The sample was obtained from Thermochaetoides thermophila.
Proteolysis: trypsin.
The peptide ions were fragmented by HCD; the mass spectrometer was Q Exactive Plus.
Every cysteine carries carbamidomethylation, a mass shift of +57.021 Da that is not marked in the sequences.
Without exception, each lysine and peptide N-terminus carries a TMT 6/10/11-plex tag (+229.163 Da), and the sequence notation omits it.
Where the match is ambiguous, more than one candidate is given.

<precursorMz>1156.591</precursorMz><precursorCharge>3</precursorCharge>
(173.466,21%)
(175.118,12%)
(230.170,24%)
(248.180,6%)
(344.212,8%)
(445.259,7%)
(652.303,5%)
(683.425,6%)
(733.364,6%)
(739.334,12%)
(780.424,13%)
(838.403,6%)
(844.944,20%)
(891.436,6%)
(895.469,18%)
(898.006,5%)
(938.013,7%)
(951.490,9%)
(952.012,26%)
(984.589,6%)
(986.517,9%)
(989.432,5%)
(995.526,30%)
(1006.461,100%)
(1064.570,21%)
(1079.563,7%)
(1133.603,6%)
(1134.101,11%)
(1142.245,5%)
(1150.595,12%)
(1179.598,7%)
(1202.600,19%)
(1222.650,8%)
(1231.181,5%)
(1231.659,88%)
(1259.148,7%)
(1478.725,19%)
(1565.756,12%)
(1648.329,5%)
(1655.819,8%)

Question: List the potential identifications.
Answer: NTSSNSADPVKETLSPAMDILVSSNFER
Match confidence: very strong

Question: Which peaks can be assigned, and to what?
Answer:
y1	175.118
cleaved tag	230.170
b1	344.212
b2	445.259
y5	652.303
int. PVKE	683.425
b5	733.364
y6	739.334
b11++	780.424
y7	838.403
b12++	844.944
b7	891.436
b13++	895.469
y8	951.490
b14++	952.012
b15-H2O++	986.517
b8-NH3	989.432
b15++	995.526
b8	1006.461
y9	1064.570
b17++	1079.563
y18++	1133.603
y18++ iso1	1134.101
prec-H2O+++	1150.595
y10	1179.598
y20-H2O++	1222.650
y20++	1231.659
b20++	1259.148
y13	1478.725
y14	1565.756

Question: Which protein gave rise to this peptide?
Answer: Threonine synthase (CTHT_0002020, G0RZ80, Chaetomium thermophilum), residues 334 to 361.